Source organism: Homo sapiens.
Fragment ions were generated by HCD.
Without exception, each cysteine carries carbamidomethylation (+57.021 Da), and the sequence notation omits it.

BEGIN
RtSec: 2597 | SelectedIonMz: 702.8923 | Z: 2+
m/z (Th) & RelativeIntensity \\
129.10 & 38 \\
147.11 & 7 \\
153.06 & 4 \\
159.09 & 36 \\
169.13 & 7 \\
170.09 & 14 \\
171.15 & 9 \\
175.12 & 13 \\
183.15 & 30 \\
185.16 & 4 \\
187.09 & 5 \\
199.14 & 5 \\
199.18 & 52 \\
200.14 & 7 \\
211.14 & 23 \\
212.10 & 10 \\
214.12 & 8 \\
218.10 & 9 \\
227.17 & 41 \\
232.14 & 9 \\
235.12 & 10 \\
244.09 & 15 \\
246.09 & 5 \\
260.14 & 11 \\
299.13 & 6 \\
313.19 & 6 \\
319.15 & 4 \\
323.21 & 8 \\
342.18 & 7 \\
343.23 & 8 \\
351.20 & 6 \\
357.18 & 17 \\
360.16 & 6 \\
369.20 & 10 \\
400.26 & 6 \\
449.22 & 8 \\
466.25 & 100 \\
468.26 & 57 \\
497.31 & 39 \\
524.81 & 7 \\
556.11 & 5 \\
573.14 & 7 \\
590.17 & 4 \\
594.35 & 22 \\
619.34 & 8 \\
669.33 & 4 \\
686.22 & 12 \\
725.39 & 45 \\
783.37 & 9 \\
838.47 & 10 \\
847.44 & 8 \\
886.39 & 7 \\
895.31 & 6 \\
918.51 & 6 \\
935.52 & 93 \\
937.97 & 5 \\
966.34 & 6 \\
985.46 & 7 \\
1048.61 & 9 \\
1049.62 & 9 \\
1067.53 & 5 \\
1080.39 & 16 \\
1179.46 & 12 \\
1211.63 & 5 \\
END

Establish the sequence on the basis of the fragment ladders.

Precursor m/z 702.8923 at 2+ works out to 1403.770 Da neutral mass.

The y ions, taken from the C-terminus, build up from water plus a proton (19.018):
y1 175.12: +156.10 = R
y2 232.14: +57.02 = G
y3 369.20: +137.06 = H
y4 466.25: +97.05 = P
y5 594.35: +128.10 = K
y6 725.39: +131.04 = M
y7 838.47: +113.08 = L/I
y8 935.52: +97.05 = P
y9 1048.61: +113.09 = L/I
Between the last y ion and the whole peptide (MH+): 356.17 = a gap of unknown composition

Beginning at a proton (1.007), read the b ions from the N-terminus:
b2 244.09: +243.08 = a gap that fits D + Q, or E + N, or G + W (order open)
b3 357.18: +113.09 = L/I

The steps fix <243.08>LLPLMKPHGR, where a mass stands for residues that they leave open. Any L could be I.

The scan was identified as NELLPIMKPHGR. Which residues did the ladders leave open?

Gap 243.08 -> NE (243.086)
Calculated mass 1403.771 Da; observed 1403.770 Da.

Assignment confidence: confident, 99%
Peaks accounted for: 466.25 -> y4; 935.52 -> y8; 468.26 -> y8++; 199.18 -> int LL-CO; 725.39 -> y6; 227.17 -> int LL; 183.15 -> int LP-CO; 211.14 -> int LP; 594.35 -> y5; 357.18 -> b3; 244.09 -> b2; 175.12 -> y1; 260.14 -> int MK; 838.47 -> y7; 369.20 -> y3; 235.12 -> int PH; 232.14 -> y2; 1049.62 -> y9 M+1; 1048.61 -> y9; 449.22 -> y4-NH3; 524.81 -> y9++; 342.18 -> int PIM